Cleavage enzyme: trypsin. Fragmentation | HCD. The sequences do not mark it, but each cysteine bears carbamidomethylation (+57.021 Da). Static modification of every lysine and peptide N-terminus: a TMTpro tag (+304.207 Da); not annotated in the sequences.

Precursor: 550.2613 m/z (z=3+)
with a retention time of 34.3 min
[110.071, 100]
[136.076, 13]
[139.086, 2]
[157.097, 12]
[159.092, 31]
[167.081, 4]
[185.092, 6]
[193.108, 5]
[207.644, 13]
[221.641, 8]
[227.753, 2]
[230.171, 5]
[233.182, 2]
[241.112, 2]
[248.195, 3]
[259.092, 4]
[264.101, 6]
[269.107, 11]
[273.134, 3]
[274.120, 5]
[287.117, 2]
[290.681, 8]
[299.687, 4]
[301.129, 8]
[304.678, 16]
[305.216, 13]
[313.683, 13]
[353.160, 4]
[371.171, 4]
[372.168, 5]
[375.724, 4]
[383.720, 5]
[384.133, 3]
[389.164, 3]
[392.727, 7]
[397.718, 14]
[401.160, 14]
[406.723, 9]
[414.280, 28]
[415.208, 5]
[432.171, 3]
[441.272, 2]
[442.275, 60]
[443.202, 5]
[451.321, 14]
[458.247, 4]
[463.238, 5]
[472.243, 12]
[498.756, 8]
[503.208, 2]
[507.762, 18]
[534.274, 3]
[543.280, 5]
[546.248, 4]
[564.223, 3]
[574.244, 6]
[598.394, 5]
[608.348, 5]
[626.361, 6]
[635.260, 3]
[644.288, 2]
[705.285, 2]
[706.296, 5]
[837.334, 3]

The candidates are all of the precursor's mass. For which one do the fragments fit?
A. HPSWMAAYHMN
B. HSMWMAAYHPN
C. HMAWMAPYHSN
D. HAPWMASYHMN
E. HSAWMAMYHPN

It is A, HPSWMAAYHMN. The number of matched b and y ions is 14 for A, 2 for B, 3 for C, 6 for D and 2 for E.

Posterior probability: 99%
Labelled peaks:
mz,ion
110.071,H immonium
442.275,b1
159.092,W immonium
414.280,a1
507.762,b6++
304.678,b3-H2O++
401.160,y3
397.718,b4-H2O++
313.683,b3++
305.216,intact tag
136.076,Y immonium
472.243,b5++
157.097,PS-CO internal
269.107,HM internal
406.723,b4++
498.756,b6-H2O++
221.641,b1++
301.129,YH internal
185.092,PS internal
626.361,b3
264.101,y2
463.238,b5-H2O++
372.168,AYH internal
443.202,AAYH internal
274.120,SW internal
706.296,y6
543.280,b7++
608.348,b3-H2O
353.160,PSW-H2O internal
167.081,PS-H2O internal
371.171,PSW internal
564.223,y4
432.171,YHM internal
384.133,y3-NH3
273.134,YH-CO internal
635.260,y5
534.274,b7-H2O++
837.334,y7
389.164,WMA internal
241.112,HM-CO internal
644.288,PSWMAA internal
503.208,AYHM internal